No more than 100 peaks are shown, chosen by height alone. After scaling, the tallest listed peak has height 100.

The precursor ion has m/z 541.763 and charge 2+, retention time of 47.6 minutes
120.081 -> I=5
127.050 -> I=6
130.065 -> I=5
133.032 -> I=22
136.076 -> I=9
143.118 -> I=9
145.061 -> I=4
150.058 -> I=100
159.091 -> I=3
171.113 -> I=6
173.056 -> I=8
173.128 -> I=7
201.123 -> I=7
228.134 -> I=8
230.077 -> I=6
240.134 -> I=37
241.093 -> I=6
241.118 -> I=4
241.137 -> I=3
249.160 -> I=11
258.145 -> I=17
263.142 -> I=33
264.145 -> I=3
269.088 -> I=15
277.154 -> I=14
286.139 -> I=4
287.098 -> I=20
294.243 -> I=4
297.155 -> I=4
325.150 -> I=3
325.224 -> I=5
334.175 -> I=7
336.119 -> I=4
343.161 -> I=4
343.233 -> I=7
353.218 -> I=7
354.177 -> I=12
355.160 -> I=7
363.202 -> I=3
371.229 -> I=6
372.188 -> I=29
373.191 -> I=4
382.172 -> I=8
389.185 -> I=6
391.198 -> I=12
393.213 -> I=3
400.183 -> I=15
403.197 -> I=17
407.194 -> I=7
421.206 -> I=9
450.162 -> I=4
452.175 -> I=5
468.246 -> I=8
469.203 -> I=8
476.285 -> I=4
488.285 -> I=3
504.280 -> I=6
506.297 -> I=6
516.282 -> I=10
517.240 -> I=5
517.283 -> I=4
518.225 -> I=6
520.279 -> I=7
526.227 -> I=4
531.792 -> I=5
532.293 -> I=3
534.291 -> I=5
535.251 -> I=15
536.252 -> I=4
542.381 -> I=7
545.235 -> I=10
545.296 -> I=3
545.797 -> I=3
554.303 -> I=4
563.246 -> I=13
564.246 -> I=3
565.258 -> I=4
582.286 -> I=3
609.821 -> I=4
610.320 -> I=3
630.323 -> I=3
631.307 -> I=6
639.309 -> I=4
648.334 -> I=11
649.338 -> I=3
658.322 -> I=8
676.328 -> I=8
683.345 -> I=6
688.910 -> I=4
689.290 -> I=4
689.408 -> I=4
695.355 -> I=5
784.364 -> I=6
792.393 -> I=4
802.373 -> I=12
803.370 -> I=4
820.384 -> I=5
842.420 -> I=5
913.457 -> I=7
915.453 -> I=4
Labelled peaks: y1 (150.058), y2 (263.142), y4 (407.194), y5 (520.279), y6 (683.345), b2 (173.056), b3 (230.077), b4 (287.098), b5 (400.183), b6 (563.246), b7 (676.328), b9 (820.384), y4-H2O (389.185), b4-H2O (269.088), b5-H2O (382.172), b6-H2O (545.235), b7-H2O (658.322), b9-H2O (802.373), b10-H2O (915.453), a2 (145.061), a5 (372.188), a6 (535.251), a7 (648.334), a9 (792.393), int. GGI (228.134), int. IGS-H2O (240.134), int. IGS (258.145), int. GIY (334.175), int. DGGI (343.161), int. IGSI (371.229), int. GGIY (391.198), int. YIGS (421.206), Imm-Y (136.076), int. IGS-H2O iso1 (241.137), y2 iso1 (264.145), a5 iso1 (373.191), a6 iso1 (536.252), b6 iso1 (564.246), a7 iso1 (649.338), b9-H2O iso1 (803.370)
Ranking:
1. GDGGIYIGSIM	confident, 99%
Modifications: none | Molecular formula: C47H75N11O16S | Bonds covered: 8 of 10 | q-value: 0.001 | Neutral mass: 1081.511 Da | Residues the ladder does not order: G1-D2, G8-S9

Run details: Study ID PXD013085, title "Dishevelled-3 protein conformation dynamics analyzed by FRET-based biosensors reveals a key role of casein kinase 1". This one is from Homo sapiens. The study examines how casein kinase 1 epsilon (CK1ε) controls the conformation of Dishevelled-3 (DVL3) in the Wnt pathway. For mass spectrometry, FLAG-DVL3 was overexpressed in HEK293 cells with or without the studied kinase, immunoprecipitated and gel-separated, and the DVL3 band was analysed for protein identification and phosphosites. FLAG-DVL3 immunoprecipitation from HEK293, SDS-PAGE band excision, trypsin then chymotrypsin digestion; 1/10 analysed directly, rest TiO2 phosphopeptide-enriched; nanoLC C18 65 min gradient, Orbitrap Elite or Fusion Lumos, DDA HCD. Experimental condition: strain: HEK293; material: immunoprecipitated FLAG-DVL3 gel band from cells; genotype: FLAG-DVL3 overexpression; extract: in-gel trypsin/chymotrypsin digest, unenriched; method: nanoLC-MS/MS DDA HCD, 65 min gradient. Peptides were produced with trypsin as the protease. The fragments were produced by HCD.